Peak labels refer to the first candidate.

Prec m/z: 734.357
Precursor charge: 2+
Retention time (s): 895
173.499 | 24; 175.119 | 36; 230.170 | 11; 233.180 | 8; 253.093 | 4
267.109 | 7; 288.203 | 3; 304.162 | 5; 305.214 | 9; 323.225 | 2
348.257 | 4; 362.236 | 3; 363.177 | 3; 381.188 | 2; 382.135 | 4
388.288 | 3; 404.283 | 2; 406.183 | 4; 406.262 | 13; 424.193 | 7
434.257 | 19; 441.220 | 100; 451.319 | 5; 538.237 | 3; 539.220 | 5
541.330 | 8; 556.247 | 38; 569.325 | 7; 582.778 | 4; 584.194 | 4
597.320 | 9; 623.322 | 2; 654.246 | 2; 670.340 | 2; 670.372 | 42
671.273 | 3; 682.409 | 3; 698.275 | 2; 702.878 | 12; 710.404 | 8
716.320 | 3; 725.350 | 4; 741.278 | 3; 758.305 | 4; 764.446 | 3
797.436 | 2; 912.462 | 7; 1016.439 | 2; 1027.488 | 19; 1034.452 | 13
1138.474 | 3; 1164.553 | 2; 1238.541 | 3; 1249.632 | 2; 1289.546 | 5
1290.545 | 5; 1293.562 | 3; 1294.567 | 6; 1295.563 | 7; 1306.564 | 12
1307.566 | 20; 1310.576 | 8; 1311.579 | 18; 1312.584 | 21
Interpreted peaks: 175.119 [y1], 253.093 [int. DH], 267.109 [int. HE], 304.162 [y2], 305.214 [whole tag], 382.135 [int. DHE], 406.262 [a1], 424.193 [y3-NH3], 434.257 [b1], 441.220 [y3], 538.237 [y4-H2O], 539.220 [y4-NH3], 556.247 [y4], 569.325 [a2], 582.778 [b7^2+], 597.320 [b2], 654.246 [y5-NH3], 671.273 [y5], 682.409 [a3], 710.404 [b3], 725.350 [parent-H2O^2+], 741.278 [y6-NH3], 758.305 [y6], 797.436 [b4], 912.462 [b5], 1016.439 [y8-H2O], 1027.488 [b6], 1034.452 [y8], 1164.553 [b7]
Match: [TMTpro]-EYISDDHER
Est. probability: 99%
Modifications: a TMTpro tag on the N-terminus | Share of listed intensity explained: 56% | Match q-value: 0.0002 | Observed mass: 1466.699 Da | Order not shown by the fragments: none

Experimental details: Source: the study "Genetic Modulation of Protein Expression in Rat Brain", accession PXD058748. The sample originates from Rattus norvegicus. Sample details: material: whole brain. The digestion used trypsin. Acquisition details: instrument Orbitrap Fusion, fragmentation HCD.